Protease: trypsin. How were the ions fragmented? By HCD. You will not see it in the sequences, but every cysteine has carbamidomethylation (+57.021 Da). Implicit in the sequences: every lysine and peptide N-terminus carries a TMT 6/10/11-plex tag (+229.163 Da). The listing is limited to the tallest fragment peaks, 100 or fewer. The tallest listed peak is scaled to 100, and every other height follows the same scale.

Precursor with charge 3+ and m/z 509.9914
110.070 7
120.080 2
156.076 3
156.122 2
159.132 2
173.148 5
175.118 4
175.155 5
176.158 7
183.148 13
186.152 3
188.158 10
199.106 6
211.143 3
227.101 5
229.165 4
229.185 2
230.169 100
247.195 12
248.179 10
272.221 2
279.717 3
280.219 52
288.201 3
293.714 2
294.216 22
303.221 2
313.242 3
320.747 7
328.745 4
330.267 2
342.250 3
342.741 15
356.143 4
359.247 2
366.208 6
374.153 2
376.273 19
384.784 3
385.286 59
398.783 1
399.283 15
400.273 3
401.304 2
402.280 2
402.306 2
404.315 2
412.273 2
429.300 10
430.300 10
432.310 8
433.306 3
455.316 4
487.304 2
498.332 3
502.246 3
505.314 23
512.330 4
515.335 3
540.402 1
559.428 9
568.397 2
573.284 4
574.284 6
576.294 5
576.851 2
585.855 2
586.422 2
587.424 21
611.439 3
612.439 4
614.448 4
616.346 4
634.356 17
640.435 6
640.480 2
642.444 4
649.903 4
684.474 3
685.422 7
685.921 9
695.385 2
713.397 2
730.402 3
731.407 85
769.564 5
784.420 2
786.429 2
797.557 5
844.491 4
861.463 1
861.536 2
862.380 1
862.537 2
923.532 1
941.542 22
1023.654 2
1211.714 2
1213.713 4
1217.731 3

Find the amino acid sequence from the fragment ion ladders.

Precursor record: m/z 509.9914 | charge 3+ | neutral mass 1526.952 Da.

y-ion series, C-terminus onward, starting at 19.018 (water plus a proton):
y1 376.273: +357.255 = K(+229.16)
y2 505.314: +129.041 = E
y3 634.356: +129.042 = E
y4 731.407: +97.051 = P
y5 844.491: +113.084 = L/I
y6 941.542: +97.051 = P
What is left from the last y ion to MH+: 586.42 = K(+229.16) with the terminal +229.16

Reading the b ions from the N-terminus, with a proton (1.007) as the start:
b1 587.424: +586.417 = K(+229.16) with the terminal +229.16
b2 684.474: +97.050 = P
b3 797.557: +113.083 = L/I
b5 1023.654: +226.097 = a gap consistent with E + P
Whole peptide (MH+, less water) minus the last b ion: 486.30 = a gap consistent with E + K(+229.16)

The peptide in the match is KPIPEEK, at 1526.964 Da by calculation. Caveat: nothing in these steps tells L from I.

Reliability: 99%
Ions assigned: y1+ (376.273), y2+ (505.314), y3+ (634.356), y4+ (731.407), y4++ (366.208), y5+ (844.491), y6+ (941.542), b1+ (587.424), b1++ (294.216), b2+ (684.474), b2++ (342.741), b3+ (797.557), b3++ (399.283), b5+ (1023.654), b5++ (512.330), b6++ (576.851), y1-NH3+ (359.247), y2-H2O+ (487.304), y3-H2O+ (616.346), y4-H2O+ (713.397), y6-H2O+ (923.532), a1+ (559.428), a3+ (769.564), int. PEE (356.143), cleaved tag (230.169)